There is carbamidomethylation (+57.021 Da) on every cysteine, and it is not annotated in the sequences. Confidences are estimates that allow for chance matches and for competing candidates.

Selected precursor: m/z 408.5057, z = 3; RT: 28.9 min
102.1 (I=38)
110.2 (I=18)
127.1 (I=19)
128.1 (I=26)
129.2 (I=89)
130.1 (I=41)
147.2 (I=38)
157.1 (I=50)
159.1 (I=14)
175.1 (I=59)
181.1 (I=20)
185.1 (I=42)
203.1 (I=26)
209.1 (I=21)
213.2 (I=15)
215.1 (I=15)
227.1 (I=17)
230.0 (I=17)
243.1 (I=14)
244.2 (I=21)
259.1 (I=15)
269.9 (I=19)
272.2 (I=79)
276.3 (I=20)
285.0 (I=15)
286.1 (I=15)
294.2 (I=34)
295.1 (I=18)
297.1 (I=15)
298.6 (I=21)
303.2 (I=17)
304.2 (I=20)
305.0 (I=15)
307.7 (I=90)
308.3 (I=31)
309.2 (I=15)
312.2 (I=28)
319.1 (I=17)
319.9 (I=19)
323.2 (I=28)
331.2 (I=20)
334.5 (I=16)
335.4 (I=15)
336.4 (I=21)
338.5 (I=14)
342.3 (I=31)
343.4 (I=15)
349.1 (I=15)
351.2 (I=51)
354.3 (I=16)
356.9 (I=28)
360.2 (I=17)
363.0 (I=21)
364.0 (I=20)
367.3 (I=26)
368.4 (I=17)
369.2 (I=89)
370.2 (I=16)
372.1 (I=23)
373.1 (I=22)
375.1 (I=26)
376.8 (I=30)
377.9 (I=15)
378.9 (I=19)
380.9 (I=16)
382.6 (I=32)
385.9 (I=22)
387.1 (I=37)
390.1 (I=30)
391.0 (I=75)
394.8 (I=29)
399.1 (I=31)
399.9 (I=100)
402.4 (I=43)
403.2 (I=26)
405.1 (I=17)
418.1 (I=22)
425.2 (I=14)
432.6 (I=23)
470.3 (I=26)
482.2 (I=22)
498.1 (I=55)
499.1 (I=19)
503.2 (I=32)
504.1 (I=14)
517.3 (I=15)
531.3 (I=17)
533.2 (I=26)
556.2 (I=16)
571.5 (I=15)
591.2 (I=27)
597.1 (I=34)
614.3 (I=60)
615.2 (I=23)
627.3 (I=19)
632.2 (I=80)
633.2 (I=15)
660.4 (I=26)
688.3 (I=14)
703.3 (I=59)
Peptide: RDPEEDGMM[+15.9949]K (prob. 0.95); alternatively RDPEEDGM[+15.9949]MK (prob. 0.05)
Mods: oxidation on M9
Chemical formula: C47H78N14O20S2
Monoisotopic mass: 1222.4958 Da
Precursor error: -0.5 ppm
Backbone bonds with an ion: 7 of 9
Order not shown by the fragments: R1-D2
Matched peaks (first sequence):
m/z 129.2: a1
m/z 147.2: y1
m/z 185.1: b3++
m/z 272.2: b2
m/z 294.2: y2
m/z 351.2: b3-H2O
m/z 369.2: b3
m/z 370.2: b3 isotope
m/z 425.2: y3
m/z 482.2: y4
m/z 597.1: y5
m/z 627.3: b5

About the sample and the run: Protein cleavage by trypsin. Precursor fragmentation: HCD. Low-resolution MS/MS; allow 0.5 m/z on fragment masses.